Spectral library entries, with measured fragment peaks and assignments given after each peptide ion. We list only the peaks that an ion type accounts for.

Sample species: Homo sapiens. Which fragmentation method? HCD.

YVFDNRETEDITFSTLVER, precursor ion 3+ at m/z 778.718
175.119 147 y_1
201.123 123 int. DI-CO
215.139 50 int. IT
221.128 158 int. TF-CO
229.118 65 int. DI
235.144 999 a_2
249.123 177 int. TF
263.139 430 b_2
304.160 71 y_2
403.230 170 y_3
516.316 147 y_4
617.362 302 y_5
635.271 275 b_10++
704.393 717 y_6
733.331 91 b_12-H2O++
733.832 110 b_12-NH3++
742.335 116 b_12++
851.462 709 y_7
905.454 164 y_15++
952.511 738 y_8
962.966 123 y_16++
1025.472 51 b_8
1027.494 95 y_17-H2O++
1036.504 998 y_17++
1065.596 95 y_9
1086.038 69 y_18++
1086.536 100 y_18++ isotope
1154.511 85 b_9
1180.622 96 y_10
1269.541 493 b_10
1382.629 160 b_11
1465.660 69 b_12-H2O
1483.665 79 b_12
Assignment confidence: 99%